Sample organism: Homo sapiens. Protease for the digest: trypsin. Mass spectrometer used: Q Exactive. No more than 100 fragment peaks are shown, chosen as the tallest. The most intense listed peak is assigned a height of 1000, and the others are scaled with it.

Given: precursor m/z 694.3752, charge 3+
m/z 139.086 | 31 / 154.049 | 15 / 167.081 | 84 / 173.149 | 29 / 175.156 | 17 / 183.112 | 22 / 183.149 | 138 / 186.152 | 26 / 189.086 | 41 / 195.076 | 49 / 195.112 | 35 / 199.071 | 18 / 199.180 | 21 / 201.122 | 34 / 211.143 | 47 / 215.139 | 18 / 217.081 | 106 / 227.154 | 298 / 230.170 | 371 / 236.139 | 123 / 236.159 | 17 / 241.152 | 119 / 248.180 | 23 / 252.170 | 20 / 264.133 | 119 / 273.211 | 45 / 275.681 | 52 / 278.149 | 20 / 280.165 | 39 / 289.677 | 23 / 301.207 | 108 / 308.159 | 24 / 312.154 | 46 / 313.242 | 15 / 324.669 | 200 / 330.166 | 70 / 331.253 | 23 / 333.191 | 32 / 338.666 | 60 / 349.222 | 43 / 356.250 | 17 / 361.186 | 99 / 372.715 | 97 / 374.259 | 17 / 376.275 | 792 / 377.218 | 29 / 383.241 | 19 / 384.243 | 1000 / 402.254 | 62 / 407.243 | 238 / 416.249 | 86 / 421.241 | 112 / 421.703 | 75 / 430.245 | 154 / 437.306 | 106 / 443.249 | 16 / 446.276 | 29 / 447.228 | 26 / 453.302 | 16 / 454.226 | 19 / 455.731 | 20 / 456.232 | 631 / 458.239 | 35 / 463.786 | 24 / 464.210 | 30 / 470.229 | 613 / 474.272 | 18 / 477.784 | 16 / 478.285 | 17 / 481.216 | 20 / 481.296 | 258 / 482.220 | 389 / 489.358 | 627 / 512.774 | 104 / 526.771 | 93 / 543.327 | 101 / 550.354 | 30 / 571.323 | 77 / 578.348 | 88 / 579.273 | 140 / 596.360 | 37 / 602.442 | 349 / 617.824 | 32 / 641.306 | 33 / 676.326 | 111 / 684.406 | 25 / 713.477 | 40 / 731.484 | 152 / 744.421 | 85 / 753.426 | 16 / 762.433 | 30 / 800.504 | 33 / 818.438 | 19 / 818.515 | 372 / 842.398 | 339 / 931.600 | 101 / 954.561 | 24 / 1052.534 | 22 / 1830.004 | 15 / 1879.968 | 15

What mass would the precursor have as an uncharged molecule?
(m/z − 1.00728) × 3 = 2080.104 Da.

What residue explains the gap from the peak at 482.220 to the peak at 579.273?
The gap comes to 97.053. The residue that fits is proline (P), residue mass 97.053.

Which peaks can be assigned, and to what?
y(1) +K[TMT6plex] = 376.275, y(2) +L = 489.358, y(3) +L = 602.442, y(4) +E = 731.484, y(5) +S = 818.515, y(6) +L = 931.600, b(1) +[TMT6plex]-A = 301.207, b(2) +T[Phospho] = 482.220, b(3) +P = 579.273, b(4) +P = 676.326, y(4)-H2O = 713.477, y(5)-H2O = 800.504, b(2)-H3PO4 = 384.243, b(2)-H2O = 464.210, b(3)-H3PO4 = 481.296, b(4)-H3PO4 = 578.348, b(6)-H3PO4 = 842.398, b(8)-H3PO4 = 1052.534, a(1) = 273.211, a(2) = 454.226, int LS-H2O = 183.112, int PL-CO = 183.149, int SE-CO = 189.086, int PP = 195.112, int SE-H2O = 199.071, int LS = 201.122, int PL = 211.143, int SE = 217.081, int LSE-H2O = 312.154, int LSE = 330.166, int LLSE = 443.249, cleaved tag = 230.170

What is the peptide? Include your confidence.
[TMT6plex]-AT[Phospho]PPPS[Phospho]PLLSELLK[TMT6plex] (very strong)